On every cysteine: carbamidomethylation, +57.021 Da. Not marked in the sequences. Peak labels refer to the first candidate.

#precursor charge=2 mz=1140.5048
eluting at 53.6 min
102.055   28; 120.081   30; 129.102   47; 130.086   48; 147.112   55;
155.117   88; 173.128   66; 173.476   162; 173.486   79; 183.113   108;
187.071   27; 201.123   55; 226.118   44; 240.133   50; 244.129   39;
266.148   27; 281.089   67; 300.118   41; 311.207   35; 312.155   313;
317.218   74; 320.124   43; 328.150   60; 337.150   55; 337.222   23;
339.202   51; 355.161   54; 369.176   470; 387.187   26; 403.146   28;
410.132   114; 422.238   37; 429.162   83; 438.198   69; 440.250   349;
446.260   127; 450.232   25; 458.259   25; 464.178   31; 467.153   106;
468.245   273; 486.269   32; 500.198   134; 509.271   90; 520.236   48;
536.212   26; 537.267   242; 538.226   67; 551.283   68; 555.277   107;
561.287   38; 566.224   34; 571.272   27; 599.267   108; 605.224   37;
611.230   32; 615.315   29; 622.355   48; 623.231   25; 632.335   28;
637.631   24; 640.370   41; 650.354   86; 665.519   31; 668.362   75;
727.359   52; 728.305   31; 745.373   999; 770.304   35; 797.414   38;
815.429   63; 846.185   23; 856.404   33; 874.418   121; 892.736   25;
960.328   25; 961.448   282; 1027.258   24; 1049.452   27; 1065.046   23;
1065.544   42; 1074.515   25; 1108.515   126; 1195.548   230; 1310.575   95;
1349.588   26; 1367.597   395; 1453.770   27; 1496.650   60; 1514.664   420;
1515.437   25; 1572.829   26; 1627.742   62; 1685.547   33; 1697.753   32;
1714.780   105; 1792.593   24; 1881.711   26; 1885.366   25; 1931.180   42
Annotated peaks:
147.112: y1+
317.218: y3+
446.260: y4+
561.287: y5+
745.373: y7+
874.418: y8+
961.448: y9+
1108.515: y10+
1195.548: y11+
1310.575: y12+
1367.597: y13+
1514.664: y14+
1627.742: y15+
1714.780: y16+
281.089: b2+
410.132: b3+
467.153: b4+
566.224: b5+
129.102: y1-H2O+
130.086: y1-NH3+
727.359: y7-H2O+
856.404: y8-H2O+
1349.588: y13-H2O+
1496.650: y14-H2O+
1697.753: y16-NH3+
183.113: b2-H3PO4+
312.155: b3-H3PO4+
369.176: b4-H3PO4+
468.245: b5-H3PO4+
555.277: b6-H3PO4+
668.362: b7-H3PO4+
815.429: b8-H3PO4+
1074.515: b11-H3PO4+
538.226: a5+
173.128: SI-CO internal
187.071: EG internal
201.123: SI internal
226.118: GVS-H2O internal
244.129: GVS internal
300.118: PSD internal
320.124: FGD internal
403.146: SDEA internal
429.162: EPSD internal
500.198: PSDEA internal
599.267: PSDEAV internal
102.055: Imm-E
120.081: Imm-F
Sequence: S[Phospho]LEGVSIFGDSFSEPSDEAVK
Assignment confidence: very strong, 99%
PTMs: phosphorylation on S1
Formula: C96H147N22O40P
Calculated monoisotopic mass: 2278.9883 Da
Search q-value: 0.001
From protein: Uncharacterized protein (K1I37_21285, T0BTL8)
Protein positions: 175-195
Protein's organism: Alicyclobacillus acidoterrestris
Observed mass: 2278.995 Da

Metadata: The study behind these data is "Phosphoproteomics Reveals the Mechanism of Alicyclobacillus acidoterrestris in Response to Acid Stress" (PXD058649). Sample from Alicyclobacillus acidoterrestris. Conditions of this sample: material: cells; medium: AAM medium. Peptides were generated by digestion with trypsin. The mass spectrometer used was Q Exactive HF, with HCD as the fragmentation method.